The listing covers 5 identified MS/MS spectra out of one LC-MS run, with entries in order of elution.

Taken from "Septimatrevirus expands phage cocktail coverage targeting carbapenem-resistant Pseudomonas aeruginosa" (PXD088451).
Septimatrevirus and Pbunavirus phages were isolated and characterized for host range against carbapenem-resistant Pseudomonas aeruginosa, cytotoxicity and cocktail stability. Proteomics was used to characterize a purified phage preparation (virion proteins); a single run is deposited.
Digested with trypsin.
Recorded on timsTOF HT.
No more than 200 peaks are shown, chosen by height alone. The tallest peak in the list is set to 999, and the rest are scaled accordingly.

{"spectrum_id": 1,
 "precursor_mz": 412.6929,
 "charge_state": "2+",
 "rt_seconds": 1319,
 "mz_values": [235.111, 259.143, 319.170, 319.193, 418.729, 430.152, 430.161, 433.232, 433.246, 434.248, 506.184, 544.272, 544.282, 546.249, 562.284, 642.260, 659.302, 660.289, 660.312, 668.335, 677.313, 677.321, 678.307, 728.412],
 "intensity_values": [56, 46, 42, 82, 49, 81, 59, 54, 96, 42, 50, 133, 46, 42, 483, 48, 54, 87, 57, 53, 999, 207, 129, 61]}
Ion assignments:
a2 235.11
y3 319.19
y4 433.25
y4 M+1 434.25
b4 506.18
y5-H2O 544.27
y5 562.28
y6-H2O 659.30
y6-NH3 660.29
y6 677.31
Likeliest peptide: FDENATK
Probability: 98%
Modified residues: none
Mass error: +0.1 ppm
Matched intensity: 68%
Precursor neutral mass: 823.371 Da

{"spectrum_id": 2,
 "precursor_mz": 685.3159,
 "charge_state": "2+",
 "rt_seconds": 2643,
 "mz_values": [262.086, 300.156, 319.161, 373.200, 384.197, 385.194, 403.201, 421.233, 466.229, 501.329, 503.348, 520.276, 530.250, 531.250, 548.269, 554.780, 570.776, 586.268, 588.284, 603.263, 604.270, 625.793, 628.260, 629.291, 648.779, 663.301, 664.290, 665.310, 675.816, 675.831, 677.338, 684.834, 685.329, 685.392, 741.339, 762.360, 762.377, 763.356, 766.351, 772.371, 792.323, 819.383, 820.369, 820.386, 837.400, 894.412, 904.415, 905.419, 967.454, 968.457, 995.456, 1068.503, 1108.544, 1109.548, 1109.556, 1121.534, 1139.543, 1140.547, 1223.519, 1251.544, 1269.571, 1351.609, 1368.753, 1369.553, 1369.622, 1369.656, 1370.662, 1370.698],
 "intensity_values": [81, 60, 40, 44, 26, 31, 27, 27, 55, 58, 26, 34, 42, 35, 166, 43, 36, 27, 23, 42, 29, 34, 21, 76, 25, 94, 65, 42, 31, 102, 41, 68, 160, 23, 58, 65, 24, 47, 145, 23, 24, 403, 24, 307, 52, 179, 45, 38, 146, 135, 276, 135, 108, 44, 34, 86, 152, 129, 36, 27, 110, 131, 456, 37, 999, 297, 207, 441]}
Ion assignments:
b2 262.09
y3 319.16
y4 466.23
y10++ 554.78
b6-H2O 586.27
b11-H2O++ 603.26
y11-H2O++ 625.79
y5 629.29
b7 741.34
y6 766.35
y7-H2O 819.38
y7-NH3 820.37
y7-H2O M+1 820.39
y7 837.40
y8 894.41
b8 904.42
b8 M+1 905.42
y9 995.46
y10 1108.54
y10 M+1 1109.55
y10 M+1 1109.56
b11 1223.52
y11-NH3 1251.54
parent 1369.62
Likeliest peptide: TC[Carbamidomethyl]ITGAHYFDGK
Probability: 99%
Modified residues: carbamidomethylation on C2
Mass error: +2.9 ppm
Matched intensity: 44%
Precursor neutral mass: 1368.617 Da

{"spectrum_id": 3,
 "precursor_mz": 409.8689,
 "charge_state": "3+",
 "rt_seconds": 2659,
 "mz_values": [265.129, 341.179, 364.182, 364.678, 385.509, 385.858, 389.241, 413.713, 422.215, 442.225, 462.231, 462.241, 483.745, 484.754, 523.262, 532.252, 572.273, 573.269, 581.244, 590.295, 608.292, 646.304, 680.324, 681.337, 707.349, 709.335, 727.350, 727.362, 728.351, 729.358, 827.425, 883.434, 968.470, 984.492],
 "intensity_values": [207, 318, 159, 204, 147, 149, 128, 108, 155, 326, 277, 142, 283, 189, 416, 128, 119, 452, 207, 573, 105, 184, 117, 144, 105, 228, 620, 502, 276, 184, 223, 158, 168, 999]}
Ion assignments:
y5++ 364.18
y6++ 413.71
int GVHQ 422.22
y7++ 442.23
y3 462.23
y8-H2O++ 483.75
y4-H2O 572.27
y4-NH3 573.27
int HQWE 581.24
y4 590.30
y5-H2O 709.34
y5 727.35
y5 M+1 728.35
y5 M+2 729.36
y7 883.43
y8 984.49
Likeliest peptide: GWTGVHQWEK
Probability: 99%
Modified residues: none
Mass error: +1.3 ppm
Matched intensity: 59%
Precursor neutral mass: 1226.585 Da

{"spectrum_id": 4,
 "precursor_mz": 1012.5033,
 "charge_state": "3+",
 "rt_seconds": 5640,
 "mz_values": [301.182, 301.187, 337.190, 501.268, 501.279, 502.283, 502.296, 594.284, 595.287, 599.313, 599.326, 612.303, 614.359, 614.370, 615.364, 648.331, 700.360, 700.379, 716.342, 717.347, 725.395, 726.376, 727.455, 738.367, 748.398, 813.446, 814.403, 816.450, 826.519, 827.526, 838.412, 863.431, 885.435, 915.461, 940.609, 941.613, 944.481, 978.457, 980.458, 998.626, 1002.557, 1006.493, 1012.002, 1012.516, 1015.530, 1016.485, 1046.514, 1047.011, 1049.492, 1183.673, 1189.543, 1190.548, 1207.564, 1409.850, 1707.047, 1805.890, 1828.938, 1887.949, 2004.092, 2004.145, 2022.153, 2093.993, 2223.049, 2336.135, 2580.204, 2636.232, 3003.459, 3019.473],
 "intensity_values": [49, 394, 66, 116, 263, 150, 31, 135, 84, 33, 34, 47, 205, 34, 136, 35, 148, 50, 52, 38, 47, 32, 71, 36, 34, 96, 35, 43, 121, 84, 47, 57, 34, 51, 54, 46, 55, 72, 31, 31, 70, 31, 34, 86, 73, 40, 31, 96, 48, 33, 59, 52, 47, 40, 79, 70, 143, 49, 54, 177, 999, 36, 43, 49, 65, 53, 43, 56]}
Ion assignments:
y3 301.19
int PGLSML 599.33
b7 648.33
y7 700.36
y8 813.45
b9 863.43
y9 944.48
b10 978.46
parent-H2O+++ 1006.49
y10 1015.53
b11 1049.49
b13-H2O 1189.54
b13-H2O M+1 1190.55
b13 1207.56
b19 1805.89
y18 1828.94
b23 2223.05
b24 2336.14
b27 2636.23
Likeliest peptide: LTFAAGSSQDAGTPGLSMLTNAMLNEGVPGK
Probability: 90%
Modified residues: none
Mass error: +4.6 ppm
Matched intensity: 27%
Precursor neutral mass: 3034.488 Da

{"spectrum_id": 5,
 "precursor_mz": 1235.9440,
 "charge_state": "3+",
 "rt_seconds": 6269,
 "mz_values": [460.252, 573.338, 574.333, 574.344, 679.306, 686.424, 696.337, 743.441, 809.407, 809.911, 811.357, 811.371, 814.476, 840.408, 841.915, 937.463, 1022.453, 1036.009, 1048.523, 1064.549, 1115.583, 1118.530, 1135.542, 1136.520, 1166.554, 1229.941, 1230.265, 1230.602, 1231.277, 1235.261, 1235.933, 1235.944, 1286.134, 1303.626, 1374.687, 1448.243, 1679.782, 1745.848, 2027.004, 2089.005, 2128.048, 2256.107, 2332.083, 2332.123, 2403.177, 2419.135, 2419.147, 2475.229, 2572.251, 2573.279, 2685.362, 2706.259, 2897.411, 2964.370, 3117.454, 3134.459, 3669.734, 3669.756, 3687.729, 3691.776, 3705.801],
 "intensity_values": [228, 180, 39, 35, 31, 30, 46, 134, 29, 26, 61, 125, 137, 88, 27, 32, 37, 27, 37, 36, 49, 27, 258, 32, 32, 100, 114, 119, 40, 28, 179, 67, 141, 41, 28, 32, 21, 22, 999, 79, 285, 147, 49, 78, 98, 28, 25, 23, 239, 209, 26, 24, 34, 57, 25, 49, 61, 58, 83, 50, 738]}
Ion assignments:
y4 460.25
y5 573.34
y5 M+1 574.34
b6-NH3 679.31
y6 686.42
b6 696.34
y7 743.44
y15++ 809.41
y15++ M+1 809.91
b7 811.36
y8 814.48
b9 1022.45
y10 1115.58
b10-NH3 1118.53
b10 1135.54
parent-H2O+++ 1229.94
parent-H2O+++ M+1 1230.27
parent-H2O+++ M+2 1230.60
parent+++ 1235.94
y24++ 1286.13
b12 1303.63
y13 1374.69
y27++ 1448.24
b15 1679.78
y16 1745.85
y19 2027.00
b19 2089.01
y20 2128.05
y21 2256.11
b21 2332.12
y22 2403.18
b22 2419.14
b25 2706.26
parent 3705.80
Likeliest peptide: TYGFLNDPNLPAFQTPPSQGWSTADWAGIIGDIR
Probability: 99%
Modified residues: none
Mass error: +5.5 ppm
Matched intensity: 72%
Protein: Capsid and scaffold protein (A0A6M4B771)
Precursor neutral mass: 3704.810 Da